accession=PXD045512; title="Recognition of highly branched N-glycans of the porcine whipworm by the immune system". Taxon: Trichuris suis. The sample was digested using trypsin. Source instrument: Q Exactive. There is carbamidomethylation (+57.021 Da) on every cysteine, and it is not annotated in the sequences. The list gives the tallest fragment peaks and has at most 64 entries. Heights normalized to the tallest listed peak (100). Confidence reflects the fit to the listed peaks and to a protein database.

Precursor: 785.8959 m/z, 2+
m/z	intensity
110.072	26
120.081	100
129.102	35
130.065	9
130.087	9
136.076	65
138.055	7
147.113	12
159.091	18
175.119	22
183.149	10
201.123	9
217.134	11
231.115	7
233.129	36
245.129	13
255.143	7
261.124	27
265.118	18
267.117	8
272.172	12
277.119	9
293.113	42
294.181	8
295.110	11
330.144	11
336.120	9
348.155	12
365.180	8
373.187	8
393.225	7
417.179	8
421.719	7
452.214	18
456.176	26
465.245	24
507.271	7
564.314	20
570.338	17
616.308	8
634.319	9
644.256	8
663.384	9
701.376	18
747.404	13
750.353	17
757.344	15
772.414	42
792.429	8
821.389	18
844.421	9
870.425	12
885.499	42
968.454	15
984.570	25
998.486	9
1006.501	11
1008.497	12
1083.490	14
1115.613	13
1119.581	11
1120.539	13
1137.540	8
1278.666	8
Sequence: YEYMVIAMGIQPR 90%
Theoretical neutral mass: 1569.7684 Da | Precursor mass error: +5.7 ppm | Explained intensity: 33% | Backbone bonds with an ion: 9 of 12 | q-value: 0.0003 | Measured neutral mass: 1569.777 Da
Interpreted peaks: 136.076 = Imm-Y, 175.119 = y1, 255.143 = y2-NH3, 265.118 = a2, 272.172 = y2, 293.113 = b2, 456.176 = b3, 570.338 = y5, 701.376 = y6, 772.414 = y7, 885.499 = y8, 984.570 = y9, 1115.613 = y10, 1278.666 = y11